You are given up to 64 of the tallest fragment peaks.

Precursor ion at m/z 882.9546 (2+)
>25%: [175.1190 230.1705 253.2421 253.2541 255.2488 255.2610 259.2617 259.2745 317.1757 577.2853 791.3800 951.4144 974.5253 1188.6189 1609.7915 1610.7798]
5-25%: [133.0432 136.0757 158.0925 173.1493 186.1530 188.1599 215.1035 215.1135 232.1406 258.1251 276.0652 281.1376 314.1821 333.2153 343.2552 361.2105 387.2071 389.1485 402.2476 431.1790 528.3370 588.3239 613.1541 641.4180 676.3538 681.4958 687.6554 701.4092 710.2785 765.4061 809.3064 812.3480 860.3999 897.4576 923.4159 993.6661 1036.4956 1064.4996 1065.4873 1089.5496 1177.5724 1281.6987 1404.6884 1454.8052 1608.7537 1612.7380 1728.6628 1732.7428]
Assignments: y1 at 175.12, y2 at 232.14, y4 at 402.25, y5 at 588.32, y6 at 701.41, y8 at 974.53, y9 at 1089.55, y10 at 1188.62, y12 at 1404.69, b1 at 361.21, b3 at 577.29, b4 at 676.35, b5 at 791.38, b6 at 951.41, b7 at 1064.50, b8 at 1177.57, y1-NH3 at 158.09, y2-NH3 at 215.11, y3-NH3 at 314.18, a1 at 333.22, a6 at 923.42, a7 at 1036.50, C(cam)LL internal at 387.21, DC(cam)L internal at 389.15, TDVD internal at 431.18, C(cam) immonium at 133.04, whole tag at 230.17
Hits: {"(tmt)-MTDVDC(cam)LLWAVGR": "very high, 99%"}
Molecular formula: C74[13C]4H126N19[15N]O22S2; Calculated mass: 1763.8902 Da; Mass error: +2.5 ppm; Share of listed intensity explained: 42%; Bond coverage: 10 of 12; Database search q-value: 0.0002; Protein match: Glutathione reductase (MGAL_10B029158, A0A8B6DU33); Protein positions: 264-276; Taxon: Mytilus galloprovincialis; Observed mass: 1763.895 Da

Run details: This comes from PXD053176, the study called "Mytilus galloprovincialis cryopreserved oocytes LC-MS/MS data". Biological source: Mytilus galloprovincialis. Experimental condition: material: oocytes; multiplexed conditions: seawater control, DMSO 1.5 M, ethylene glycol 1.5 M, each cryoprotectant with flash freezing or monitored slow freezing; fraction: 6. Proteins were proteolysed with trypsin. Measured on LTQ Orbitrap Elite.